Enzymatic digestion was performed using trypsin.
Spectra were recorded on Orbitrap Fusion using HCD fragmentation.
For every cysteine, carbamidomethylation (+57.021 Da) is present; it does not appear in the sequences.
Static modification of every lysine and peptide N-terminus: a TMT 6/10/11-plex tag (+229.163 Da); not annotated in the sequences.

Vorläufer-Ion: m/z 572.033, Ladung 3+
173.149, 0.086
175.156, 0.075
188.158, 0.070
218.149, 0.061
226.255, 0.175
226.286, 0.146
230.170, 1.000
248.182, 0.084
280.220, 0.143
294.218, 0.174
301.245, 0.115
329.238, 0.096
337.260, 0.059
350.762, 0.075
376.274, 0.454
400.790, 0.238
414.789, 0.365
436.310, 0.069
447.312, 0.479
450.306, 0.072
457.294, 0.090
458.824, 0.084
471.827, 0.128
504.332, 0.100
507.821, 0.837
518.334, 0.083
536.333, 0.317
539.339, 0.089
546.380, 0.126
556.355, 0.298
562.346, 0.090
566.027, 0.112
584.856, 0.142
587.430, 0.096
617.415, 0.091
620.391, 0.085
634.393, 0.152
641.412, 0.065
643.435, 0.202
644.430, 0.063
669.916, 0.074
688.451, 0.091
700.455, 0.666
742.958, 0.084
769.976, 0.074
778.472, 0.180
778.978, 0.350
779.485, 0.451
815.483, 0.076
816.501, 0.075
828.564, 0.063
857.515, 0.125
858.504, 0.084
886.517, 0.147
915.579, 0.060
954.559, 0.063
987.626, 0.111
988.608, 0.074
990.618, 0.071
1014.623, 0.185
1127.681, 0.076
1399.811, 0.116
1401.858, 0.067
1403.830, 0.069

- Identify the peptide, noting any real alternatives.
  KLQAN(+0.98)GPVAK (99%)

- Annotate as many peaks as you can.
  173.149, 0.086 [unknown]
175.156, 0.075 [unknown]
188.158, 0.070 [unknown]
218.149, 0.061 [unknown]
226.255, 0.175 [unknown]
226.286, 0.146 [unknown]
230.170, 1.000 [whole tag]
248.182, 0.084 [unknown]
280.220, 0.143 [unknown]
294.218, 0.174 [b1²⁺]
301.245, 0.115 [unknown]
329.238, 0.096 [unknown]
337.260, 0.059 [unknown]
350.762, 0.075 [b2²⁺]
376.274, 0.454 [y1]
400.790, 0.238 [unknown]
414.789, 0.365 [b3²⁺]
436.310, 0.069 [unknown]
447.312, 0.479 [y2]
450.306, 0.072 [b4²⁺]
457.294, 0.090 [unknown]
458.824, 0.084 [unknown]
471.827, 0.128 [unknown]
504.332, 0.100 [unknown]
507.821, 0.837 [b5²⁺]
518.334, 0.083 [unknown]
536.333, 0.317 [b6²⁺]
539.339, 0.089 [unknown]
546.380, 0.126 [y3]
556.355, 0.298 [unknown]
562.346, 0.090 [unknown]
566.027, 0.112 [parent-H2O³⁺]
584.856, 0.142 [b7²⁺]
587.430, 0.096 [b1]
617.415, 0.091 [unknown]
620.391, 0.085 [unknown]
634.393, 0.152 [b8²⁺]
641.412, 0.065 [unknown]
643.435, 0.202 [y4]
644.430, 0.063 [unknown]
669.916, 0.074 [b9²⁺]
688.451, 0.091 [unknown]
700.455, 0.666 [y5]
742.958, 0.084 [unknown]
769.976, 0.074 [unknown]
778.472, 0.180 [unknown]
778.978, 0.350 [unknown]
779.485, 0.451 [unknown]
815.483, 0.076 [y6]
816.501, 0.075 [unknown]
828.564, 0.063 [b3]
857.515, 0.125 [unknown]
858.504, 0.084 [unknown]
886.517, 0.147 [y7]
915.579, 0.060 [unknown]
954.559, 0.063 [unknown]
987.626, 0.111 [unknown]
988.608, 0.074 [unknown]
990.618, 0.071 [unknown]
1014.623, 0.185 [b5]
1127.681, 0.076 [unknown]
1399.811, 0.116 [unknown]
1401.858, 0.067 [unknown]
1403.830, 0.069 [unknown]

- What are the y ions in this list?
  y1, y2, y3, y4, y5, y6 and y7.